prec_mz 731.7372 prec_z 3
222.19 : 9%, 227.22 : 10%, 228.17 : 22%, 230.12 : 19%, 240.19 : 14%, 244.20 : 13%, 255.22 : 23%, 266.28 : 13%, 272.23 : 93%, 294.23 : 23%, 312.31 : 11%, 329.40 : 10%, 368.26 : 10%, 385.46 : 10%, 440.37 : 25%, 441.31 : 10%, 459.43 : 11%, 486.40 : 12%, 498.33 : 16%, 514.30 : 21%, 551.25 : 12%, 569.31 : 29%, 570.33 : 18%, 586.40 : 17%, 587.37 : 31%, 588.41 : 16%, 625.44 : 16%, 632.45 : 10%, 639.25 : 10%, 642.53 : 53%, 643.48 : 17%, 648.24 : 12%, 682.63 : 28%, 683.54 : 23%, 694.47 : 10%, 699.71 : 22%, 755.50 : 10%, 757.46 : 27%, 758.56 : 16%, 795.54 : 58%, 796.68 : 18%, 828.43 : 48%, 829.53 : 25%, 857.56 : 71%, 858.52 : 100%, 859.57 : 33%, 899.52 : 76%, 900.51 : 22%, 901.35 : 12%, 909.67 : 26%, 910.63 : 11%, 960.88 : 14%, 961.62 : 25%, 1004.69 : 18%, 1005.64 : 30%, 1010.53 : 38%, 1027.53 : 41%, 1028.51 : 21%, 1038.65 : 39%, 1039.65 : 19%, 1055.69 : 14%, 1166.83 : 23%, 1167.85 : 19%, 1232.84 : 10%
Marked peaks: 255.22 y(2)-NH3, 272.23 y(2), 368.26 b(3)-NH3, 498.33 b(4), 514.30 y(4), 569.31 b(5), 642.53 y(5), 643.48 y(5) 13C, 648.24 b(11)^2, 757.46 y(6), 758.56 y(6) 13C, 795.54 b(7), 796.68 b(7) 13C, 828.43 y(7), 829.53 y(7) 13C, 899.52 y(8), 900.51 y(8) 13C, 909.67 b(8), 910.63 b(8) 13C, 961.62 b(17)^2, 1010.53 b(18)^2 or y(9)-NH3, 1027.53 y(9), 1028.51 y(9) 13C, 1038.65 b(9), 1039.65 b(9) 13C, 1166.83 b(10), 1167.85 b(10) 13C
Suggested sequence: IDRLALLNEKQAADQLEPR
Conf.: 99%
Mods: none
Molecular formula: C94H161N29O31
Theoretical neutral mass: 2192.1913 Da
Matched intensity: 53%
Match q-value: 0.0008
Order not shown by the fragments: I1-L4, L16-E17, P18-R19

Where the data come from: Origin (species): Gallus gallus. Proteins were subjected to digestion with trypsin. Instrument of acquisition: LTQ Orbitrap Velos. Fragment tolerance: 0.5 m/z.